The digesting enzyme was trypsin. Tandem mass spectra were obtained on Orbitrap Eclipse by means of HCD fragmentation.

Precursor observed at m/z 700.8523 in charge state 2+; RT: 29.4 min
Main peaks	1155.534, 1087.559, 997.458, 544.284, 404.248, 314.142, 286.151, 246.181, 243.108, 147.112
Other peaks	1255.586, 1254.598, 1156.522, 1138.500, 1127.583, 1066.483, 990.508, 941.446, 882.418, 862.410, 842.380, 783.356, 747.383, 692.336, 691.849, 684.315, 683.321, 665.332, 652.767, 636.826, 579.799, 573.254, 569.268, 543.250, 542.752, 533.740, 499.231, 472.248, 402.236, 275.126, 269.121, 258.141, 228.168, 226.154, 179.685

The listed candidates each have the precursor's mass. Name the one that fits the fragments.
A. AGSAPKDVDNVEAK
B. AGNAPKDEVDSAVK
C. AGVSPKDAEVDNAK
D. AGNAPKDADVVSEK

AGNAPKDEVDSAVK, option B.

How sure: high
Ion assignments: 147.112 = y1 | 226.154 = internal-PK | 228.168 = y2-H2O | 243.108 = b3 | 246.181 = y2 | 286.151 = a4 | 314.142 = b4 | 404.248 = y4 | 499.231 = b10^2 | 533.740 = b11-H2O^2 | 542.752 = b11^2 | 543.250 = b11^2 isotope | 544.284 = y10^2 | 569.268 = b12-H2O^2 | 579.799 = y11^2 | 636.826 = y12^2 | 665.332 = y13^2 | 684.315 = internal-PKDEVD | 691.849 = precursor-H2O^2 | 692.336 = precursor-NH3^2 | 747.383 = y7 | 783.356 = b8 | 862.410 = y8 | 882.418 = b9 | 990.508 = y9 | 997.458 = b10 | 1066.483 = b11-H2O | 1087.559 = y10 | 1138.500 = b12-NH3 | 1155.534 = b12 | 1254.598 = b13